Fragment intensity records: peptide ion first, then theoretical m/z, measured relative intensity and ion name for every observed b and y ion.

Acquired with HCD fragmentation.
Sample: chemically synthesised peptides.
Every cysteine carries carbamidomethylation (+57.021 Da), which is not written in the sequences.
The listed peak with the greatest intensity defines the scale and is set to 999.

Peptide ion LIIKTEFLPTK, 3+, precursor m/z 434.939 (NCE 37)
147.113 / 210 y1
173.110 / 20 y3 2+
227.175 / 110 b2
248.160 / 240 y2
345.213 / 999 y3
458.297 / 120 y4
482.279 / 70 y8 2+
528.329 / 20 b9 2+
605.366 / 60 y5
698.445 / 20 b6
734.408 / 60 y6
835.456 / 200 y7
963.551 / 60 y8

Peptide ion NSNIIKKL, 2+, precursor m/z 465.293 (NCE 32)
132.102 / 350 y1
202.082 / 749 b2
260.197 / 999 y2
307.734 / 20 y5 2+
316.125 / 300 b3
364.755 / 70 y6 2+
388.292 / 460 y3
408.271 / 280 y7 2+
429.209 / 210 b4
501.376 / 420 y4
542.293 / 30 b5
614.460 / 220 y5
728.503 / 250 y6
815.535 / 140 y7

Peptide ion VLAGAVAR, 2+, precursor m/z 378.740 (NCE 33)
175.119 / 480 y1
213.160 / 140 b2
246.156 / 50 y2
345.224 / 50 y3
416.262 / 50 y4
473.283 / 320 y5
544.320 / 999 y6
657.404 / 160 y7

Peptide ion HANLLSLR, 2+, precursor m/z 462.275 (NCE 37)
175.119 / 380 y1
209.103 / 779 b2
288.203 / 60 y2
323.146 / 50 b3
375.235 / 140 y3
436.230 / 60 b4
488.319 / 220 y4
549.314 / 20 b5
601.403 / 260 y5
715.446 / 849 y6
786.483 / 999 y7

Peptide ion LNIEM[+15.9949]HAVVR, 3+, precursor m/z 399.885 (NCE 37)
175.119 / 669 y1
228.134 / 300 b2
274.187 / 220 y2
291.180 / 509 y5 2+
364.697 / 80 y6 2+
373.256 / 400 y3
429.219 / 20 y7 2+
444.293 / 999 y4
485.761 / 20 y8 2+
512.268 / 80 b9 2+
581.352 / 659 y5
728.387 / 60 y6
857.430 / 80 y7

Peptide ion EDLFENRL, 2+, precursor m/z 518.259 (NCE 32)
132.102 / 100 y1
245.077 / 310 b2
288.203 / 50 y2
339.682 / 70 y5 2+
358.161 / 50 b3
396.224 / 10 y6 2+
402.246 / 380 y3
531.289 / 859 y4
678.357 / 999 y5
791.441 / 290 y6
906.468 / 80 y7

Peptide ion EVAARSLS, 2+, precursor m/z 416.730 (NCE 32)
106.050 / 180 y1
229.118 / 40 b2
462.267 / 90 y4
533.304 / 280 y5
604.341 / 999 y6
614.326 / 30 b6
703.410 / 30 y7

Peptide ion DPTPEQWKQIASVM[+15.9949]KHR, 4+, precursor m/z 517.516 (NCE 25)
156.593 / 10 y2 2+
175.119 / 40 y1
213.087 / 200 b2
294.158 / 10 y4 2+
312.178 / 50 y2
314.135 / 230 b3
343.692 / 10 y5 2+
387.208 / 20 y6 2+
405.233 / 20 y10 3+
422.727 / 50 y7 2+
440.273 / 20 y3
467.259 / 90 y11 3+
479.269 / 50 y8 2+
509.945 / 40 y12 3+
543.298 / 60 y9 2+
552.959 / 50 y13 3+
585.310 / 999 y14 3+
587.308 / 20 y4
607.345 / 10 y10 2+
618.993 / 330 y15 3+
651.344 / 10 y16 3+
764.414 / 20 y12 2+
773.409 / 10 y6
828.936 / 10 y13 2+